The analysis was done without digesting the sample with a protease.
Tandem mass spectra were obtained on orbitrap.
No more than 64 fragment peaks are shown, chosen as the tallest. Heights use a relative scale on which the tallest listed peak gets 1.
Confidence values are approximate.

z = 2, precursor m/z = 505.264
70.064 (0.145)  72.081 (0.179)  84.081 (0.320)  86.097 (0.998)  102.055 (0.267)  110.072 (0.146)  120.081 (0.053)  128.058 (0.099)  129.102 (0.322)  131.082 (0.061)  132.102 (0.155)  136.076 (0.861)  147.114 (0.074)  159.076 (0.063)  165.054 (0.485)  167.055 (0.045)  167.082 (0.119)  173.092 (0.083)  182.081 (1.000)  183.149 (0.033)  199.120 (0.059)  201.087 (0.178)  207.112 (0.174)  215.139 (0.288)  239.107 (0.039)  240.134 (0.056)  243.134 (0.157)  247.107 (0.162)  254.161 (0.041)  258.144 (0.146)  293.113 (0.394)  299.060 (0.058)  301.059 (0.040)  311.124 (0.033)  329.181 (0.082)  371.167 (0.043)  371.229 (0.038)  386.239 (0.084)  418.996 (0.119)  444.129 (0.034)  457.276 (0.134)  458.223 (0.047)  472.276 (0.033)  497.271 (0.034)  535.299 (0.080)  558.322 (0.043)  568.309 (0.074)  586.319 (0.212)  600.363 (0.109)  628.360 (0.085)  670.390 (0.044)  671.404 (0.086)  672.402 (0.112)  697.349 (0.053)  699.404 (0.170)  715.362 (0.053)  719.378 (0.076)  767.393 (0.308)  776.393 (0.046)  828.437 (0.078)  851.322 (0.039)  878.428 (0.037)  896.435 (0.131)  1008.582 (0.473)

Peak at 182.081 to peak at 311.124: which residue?
Here the gap is 129.043, a match for glutamate (E) with its residue mass of 129.043.

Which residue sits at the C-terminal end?
Tyrosine (Y)

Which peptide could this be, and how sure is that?
LEKTGVAEY (confidence 0.99)

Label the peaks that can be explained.
72.081 = immonium V, 84.081 = immonium K-NH3, 86.097 = immonium L/I, 102.055 = immonium E, 131.082 = int. TG-CO, 136.076 = immonium Y, 159.076 = int. TG, 173.092 = int. AE-CO, 182.081 = y1, 201.087 = int. AE, 215.139 = a2, 240.134 = int. EK-H2O, 243.134 = b2, 258.144 = int. EK, 293.113 = y2-H2O, 311.124 = y2, 329.181 = int. TGVA, 371.229 = b3, 386.239 = int. KTGV, 472.276 = b4, 628.360 = b6, 671.404 = a7, 699.404 = b7, 767.393 = y7, 878.428 = y8-H2O, 896.435 = y8

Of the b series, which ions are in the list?
b2, b3, b4, b6 and b7.

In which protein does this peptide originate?
Centromere protein I (CENPI, Q92674), residues 668 to 676.